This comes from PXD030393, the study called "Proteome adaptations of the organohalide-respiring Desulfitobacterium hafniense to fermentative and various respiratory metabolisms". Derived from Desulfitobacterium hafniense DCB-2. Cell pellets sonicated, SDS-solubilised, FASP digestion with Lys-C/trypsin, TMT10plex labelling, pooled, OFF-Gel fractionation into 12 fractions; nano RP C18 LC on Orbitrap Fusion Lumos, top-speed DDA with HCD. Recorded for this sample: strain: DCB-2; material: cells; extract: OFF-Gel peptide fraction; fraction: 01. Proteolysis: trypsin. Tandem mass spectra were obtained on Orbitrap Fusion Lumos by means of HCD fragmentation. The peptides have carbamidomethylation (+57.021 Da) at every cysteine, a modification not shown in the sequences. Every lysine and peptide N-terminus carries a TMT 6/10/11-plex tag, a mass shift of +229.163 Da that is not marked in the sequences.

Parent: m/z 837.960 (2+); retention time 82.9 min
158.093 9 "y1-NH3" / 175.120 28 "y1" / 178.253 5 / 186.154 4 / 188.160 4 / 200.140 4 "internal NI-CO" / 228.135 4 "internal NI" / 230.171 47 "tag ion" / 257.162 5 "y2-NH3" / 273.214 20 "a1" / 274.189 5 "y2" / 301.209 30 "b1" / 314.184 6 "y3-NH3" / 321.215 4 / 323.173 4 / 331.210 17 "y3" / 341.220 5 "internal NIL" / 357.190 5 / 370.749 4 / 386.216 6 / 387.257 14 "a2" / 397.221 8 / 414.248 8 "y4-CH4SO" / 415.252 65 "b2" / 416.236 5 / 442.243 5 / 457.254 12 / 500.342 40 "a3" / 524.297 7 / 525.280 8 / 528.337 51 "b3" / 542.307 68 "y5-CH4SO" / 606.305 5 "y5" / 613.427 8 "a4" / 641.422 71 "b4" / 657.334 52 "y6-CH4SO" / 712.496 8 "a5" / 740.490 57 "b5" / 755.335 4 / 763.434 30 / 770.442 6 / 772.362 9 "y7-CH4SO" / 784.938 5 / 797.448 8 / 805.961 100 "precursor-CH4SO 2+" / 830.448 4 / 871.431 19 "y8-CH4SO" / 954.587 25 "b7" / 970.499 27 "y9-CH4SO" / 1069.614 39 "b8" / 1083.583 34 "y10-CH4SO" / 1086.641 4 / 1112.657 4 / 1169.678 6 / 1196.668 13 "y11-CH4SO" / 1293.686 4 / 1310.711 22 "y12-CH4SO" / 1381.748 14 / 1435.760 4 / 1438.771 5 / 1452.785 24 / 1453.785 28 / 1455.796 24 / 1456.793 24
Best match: ANILVVDDQM(ox)GVR
Posterior probability: 98%
Molecular formula: C68[13C]4H124N19[15N]O23S; Bonds covered: 10 of 12; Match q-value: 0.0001; Neutral mass: 1673.905 Da; Residues the ladder does not order: V6-D7, Q9-M10